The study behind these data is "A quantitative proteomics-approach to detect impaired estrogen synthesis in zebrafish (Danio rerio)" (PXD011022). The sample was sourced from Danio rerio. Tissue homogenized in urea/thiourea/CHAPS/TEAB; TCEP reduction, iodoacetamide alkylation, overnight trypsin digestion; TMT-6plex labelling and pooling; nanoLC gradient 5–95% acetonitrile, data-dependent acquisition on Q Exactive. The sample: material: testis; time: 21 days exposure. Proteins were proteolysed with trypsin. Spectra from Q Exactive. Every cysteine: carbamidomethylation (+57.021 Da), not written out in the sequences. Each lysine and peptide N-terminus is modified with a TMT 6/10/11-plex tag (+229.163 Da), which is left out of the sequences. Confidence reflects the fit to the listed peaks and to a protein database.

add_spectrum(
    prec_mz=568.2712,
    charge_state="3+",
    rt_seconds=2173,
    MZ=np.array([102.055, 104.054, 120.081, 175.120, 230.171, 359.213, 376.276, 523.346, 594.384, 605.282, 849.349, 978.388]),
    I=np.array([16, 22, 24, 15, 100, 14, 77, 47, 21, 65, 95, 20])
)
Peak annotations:
ion	m/z
y1	376.276
y2	523.346
y3	594.384
b1	359.213
b3	605.282
b5	849.349
b6	978.388
E immonium	102.055
M immonium	104.054
F immonium	120.081
cleaved tag	230.171
Proposed peptides: {"EMDEDEMAFK": 0.99}
Modified residues: only the fixed ones
Calculated monoisotopic mass: 1701.7996 Da
Mass error: -4.6 ppm
Matched intensity: 97%
Bonds covered: 7 of 9
Species: Danio rerio
Observed mass: 1701.792 Da
Order not shown by the fragments: M2-D3, E4-D5